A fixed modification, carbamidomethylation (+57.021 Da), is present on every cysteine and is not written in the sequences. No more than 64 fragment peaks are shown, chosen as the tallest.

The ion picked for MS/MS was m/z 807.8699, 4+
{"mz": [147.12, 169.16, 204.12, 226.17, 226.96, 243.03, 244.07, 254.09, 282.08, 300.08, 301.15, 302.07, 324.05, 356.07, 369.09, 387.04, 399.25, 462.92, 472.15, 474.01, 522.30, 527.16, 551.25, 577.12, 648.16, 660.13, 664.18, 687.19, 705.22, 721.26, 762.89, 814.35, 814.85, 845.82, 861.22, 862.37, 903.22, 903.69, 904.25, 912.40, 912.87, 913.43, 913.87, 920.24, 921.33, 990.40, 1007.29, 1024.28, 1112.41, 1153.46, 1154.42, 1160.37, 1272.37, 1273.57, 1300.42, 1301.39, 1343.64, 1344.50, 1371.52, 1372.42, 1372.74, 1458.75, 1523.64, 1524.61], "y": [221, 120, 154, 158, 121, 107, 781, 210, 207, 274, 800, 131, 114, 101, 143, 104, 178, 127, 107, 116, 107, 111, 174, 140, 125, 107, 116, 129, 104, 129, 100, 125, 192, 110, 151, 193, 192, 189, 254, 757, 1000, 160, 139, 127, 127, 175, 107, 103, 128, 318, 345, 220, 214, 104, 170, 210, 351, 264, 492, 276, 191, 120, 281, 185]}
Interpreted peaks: y1 (147.12), y2 (204.12), y3 (301.15), y5 (472.15), b7-H2O (660.13), y7 (687.19), y16++ (814.85), y9 or b9-NH3 (903.22), y18++ (912.87), b9 (920.24), b10-NH3 (990.40), b10 (1007.29), y12 (1160.37)
Peptide candidates:
1. SQGSSCALESPDSVPVGICHGSLSESQGNPGK [90%]
Modified residues: only the fixed ones
Calculated monoisotopic mass: 3227.4459 Da
Mass error: +1.4 ppm
Share of listed intensity explained: 26%
Bond coverage: 10 of 31
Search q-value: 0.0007
Measured neutral mass: 3227.450 Da

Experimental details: Proteins were proteolysed with trypsin. Fragmentation was done with HCD. Fragment tolerance: 0.5 m/z.